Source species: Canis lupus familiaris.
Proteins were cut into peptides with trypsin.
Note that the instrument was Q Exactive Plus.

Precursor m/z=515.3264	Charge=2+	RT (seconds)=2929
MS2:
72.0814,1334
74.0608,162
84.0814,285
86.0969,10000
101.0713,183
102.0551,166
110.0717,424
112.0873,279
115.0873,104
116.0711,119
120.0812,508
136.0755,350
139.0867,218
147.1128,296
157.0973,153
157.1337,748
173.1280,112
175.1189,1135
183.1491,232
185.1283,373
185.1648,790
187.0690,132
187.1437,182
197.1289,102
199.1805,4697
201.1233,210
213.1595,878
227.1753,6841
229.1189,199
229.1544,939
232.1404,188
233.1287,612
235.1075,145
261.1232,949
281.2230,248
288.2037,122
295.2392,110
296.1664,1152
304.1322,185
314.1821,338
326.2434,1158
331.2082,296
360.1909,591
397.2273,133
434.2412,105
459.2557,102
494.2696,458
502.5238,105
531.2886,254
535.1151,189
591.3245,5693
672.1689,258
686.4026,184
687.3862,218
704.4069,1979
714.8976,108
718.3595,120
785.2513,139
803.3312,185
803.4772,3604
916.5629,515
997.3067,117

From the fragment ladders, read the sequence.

The precursor m/z of 515.3264 at charge 2+ translates to a neutral mass of 1028.638 Da.

y-ion ladder, read starting at the C-terminus, from H2O plus a proton (19.018):
y1 175.1189: +156.1011 = R
y2 232.1404: +57.0215 = G
y3 331.2082: +99.0678 = V
y4 494.2696: +163.0614 = Y
y5 591.3245: +97.0549 = P
y6 704.4069: +113.0824 = L/I
y7 803.4772: +99.0703 = V
y8 916.5629: +113.0857 = L/I
What remains between the final y ion and the whole peptide (MH+)? 113.08 = L/I

With a proton (1.007) as the starting point, the b ladder from the N-terminus reads:
b2 227.1753: +226.1680 = a gap consistent with L/I + L/I
b3 326.2434: +99.0681 = V

Sequence matched: ILVLPYVGR (theoretical mass 1028.638 Da). Note that the steps do not separate L from I.

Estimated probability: 99%
Peak annotations: 72.0814 imm(V), 86.0969 imm(L/I), 112.0873 imm(R-NH3), 136.0755 imm(Y), 157.0973 int(VG), 175.1189 y1, 185.1648 int(LV-CO), 199.1805 a2, 213.1595 int(LV), 227.1753 b2, 232.1404 y2, 233.1287 int(PY-CO), 261.1232 int(PY), 296.1664 y5^2+, 314.1821 y3-NH3, 326.2434 b3, 331.2082 y3, 360.1909 int(PYV), 494.2696 y4, 591.3245 y5, 687.3862 y6-NH3, 704.4069 y6, 803.4772 y7, 916.5629 y8